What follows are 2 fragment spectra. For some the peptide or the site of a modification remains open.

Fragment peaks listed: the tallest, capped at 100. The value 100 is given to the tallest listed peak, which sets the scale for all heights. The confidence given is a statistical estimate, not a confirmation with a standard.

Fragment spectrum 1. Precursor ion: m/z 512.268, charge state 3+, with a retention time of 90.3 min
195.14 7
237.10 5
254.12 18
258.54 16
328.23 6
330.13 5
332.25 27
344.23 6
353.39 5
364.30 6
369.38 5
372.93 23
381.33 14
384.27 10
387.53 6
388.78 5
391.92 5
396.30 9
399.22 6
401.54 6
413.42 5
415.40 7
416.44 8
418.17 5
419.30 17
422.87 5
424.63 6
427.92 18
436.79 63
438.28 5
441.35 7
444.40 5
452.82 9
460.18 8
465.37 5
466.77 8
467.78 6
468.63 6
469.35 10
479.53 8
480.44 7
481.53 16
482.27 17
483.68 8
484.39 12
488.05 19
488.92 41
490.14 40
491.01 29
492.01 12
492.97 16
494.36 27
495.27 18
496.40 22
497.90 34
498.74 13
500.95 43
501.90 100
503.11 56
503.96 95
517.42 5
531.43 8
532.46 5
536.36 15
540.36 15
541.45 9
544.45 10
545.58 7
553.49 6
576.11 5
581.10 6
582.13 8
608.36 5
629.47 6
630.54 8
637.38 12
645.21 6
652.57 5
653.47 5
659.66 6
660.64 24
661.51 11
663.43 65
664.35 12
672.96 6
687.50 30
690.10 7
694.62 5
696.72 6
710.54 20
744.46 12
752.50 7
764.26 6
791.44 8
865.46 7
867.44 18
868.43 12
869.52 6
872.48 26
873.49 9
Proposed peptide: (+43.01)-RKPDFGQFPRFP 0.75 / RK(+43.01)PDFGQFPRFP 0.10
The doubt is over which residue is modified.
Fragment ions (first sequence): 328.23 b2, 332.25 y5++, 372.93 b6++, 396.30 y6++, 419.30 y3, 427.92 b7-H2O++, 436.79 b7++, 540.36 b4, 663.43 y5, 664.35 y5 13C, 687.50 b5, 710.54 b11++, 744.46 b6, 791.44 y6, 872.48 b7, 873.49 b7 13C

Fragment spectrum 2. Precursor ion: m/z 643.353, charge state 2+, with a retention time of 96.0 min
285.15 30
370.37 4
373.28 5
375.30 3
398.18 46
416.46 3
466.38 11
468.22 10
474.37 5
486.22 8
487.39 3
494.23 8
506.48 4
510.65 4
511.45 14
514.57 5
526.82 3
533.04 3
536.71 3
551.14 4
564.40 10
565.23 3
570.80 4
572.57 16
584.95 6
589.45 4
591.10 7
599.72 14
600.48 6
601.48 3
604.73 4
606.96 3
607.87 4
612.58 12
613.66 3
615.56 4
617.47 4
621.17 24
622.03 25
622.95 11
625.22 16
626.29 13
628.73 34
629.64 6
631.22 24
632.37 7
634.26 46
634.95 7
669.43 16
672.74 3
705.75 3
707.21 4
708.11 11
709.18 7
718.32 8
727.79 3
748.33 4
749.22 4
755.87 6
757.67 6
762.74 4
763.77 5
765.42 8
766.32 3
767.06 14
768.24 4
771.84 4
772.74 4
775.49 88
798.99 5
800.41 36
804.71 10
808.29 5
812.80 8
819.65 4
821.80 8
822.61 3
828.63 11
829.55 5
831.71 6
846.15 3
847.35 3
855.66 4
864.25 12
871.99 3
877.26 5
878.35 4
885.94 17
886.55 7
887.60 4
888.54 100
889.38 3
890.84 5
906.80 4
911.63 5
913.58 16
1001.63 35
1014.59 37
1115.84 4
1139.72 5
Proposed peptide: (+57.02)-LNIIGEDDIVK 0.80
Fragment ions: 285.15 b2, 370.37 a3, 398.18 b3, 474.37 y4, 511.45 b4, 589.45 y5, 634.26 p-H2O++, 669.43 a6, 775.49 y7, 888.54 y8, 889.38 y8 13C, 1001.63 y9, 1139.72 b10

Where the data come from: Taxon: Bacillus subtilis subsp. subtilis str. 168. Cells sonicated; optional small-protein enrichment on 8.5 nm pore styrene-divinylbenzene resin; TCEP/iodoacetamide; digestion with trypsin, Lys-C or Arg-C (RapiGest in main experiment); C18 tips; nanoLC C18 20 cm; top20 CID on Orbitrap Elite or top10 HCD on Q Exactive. The protein sample was treated with trypsin for digestion. The method of fragmentation was CID. The fragment scans are low resolution (about ±0.5 m/z).